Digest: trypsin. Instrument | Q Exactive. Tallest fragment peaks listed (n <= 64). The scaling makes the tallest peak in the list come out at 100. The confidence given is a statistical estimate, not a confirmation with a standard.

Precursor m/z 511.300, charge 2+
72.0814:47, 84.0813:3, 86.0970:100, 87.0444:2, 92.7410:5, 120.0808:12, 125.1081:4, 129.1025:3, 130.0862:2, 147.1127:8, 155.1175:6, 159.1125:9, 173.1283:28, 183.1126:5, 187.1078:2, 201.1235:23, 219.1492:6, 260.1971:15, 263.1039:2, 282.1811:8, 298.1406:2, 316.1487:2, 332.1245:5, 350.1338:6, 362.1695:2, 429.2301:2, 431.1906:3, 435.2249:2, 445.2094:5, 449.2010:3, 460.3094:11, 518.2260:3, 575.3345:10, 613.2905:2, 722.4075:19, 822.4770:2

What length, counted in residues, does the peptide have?
9 residues in total.

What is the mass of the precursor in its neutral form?
The value is 1020.585 Da, the product of (m/z − 1.00728) and 2.

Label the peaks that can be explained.
imm(V) 72.0814, imm(K-NH3) 84.0813, imm(L/I) 86.0970, imm(F) 120.0808, y1-H2O 129.1025, y1-NH3 130.0862, y1 147.1127, internal SV-CO 159.1125, a2 173.1283, b2-H2O 183.1126, internal SV 187.1078, b2 201.1235, y2 260.1971, internal FD 263.1039, b3-H2O 282.1811, internal DSI-H2O 298.1406, internal DSI 316.1487, internal FDS-H2O 332.1245, internal FDS 350.1338, internal VFD 362.1695, internal SVFD 449.2010, y4 460.3094, y5 575.3345, y6 722.4075

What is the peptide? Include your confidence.
LSVFDSILK
Chance of being right: 99%

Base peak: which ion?
m/z: 86.0970 | Ion: imm(L/I) | Description: the immonium ion of leucine or isoleucine

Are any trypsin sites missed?
No.

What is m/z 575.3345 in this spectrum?
m/z 575.3345 = y5; the last 5 residues (DSILK), charge 1+.

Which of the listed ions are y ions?
y1, y2, y4, y5 and y6.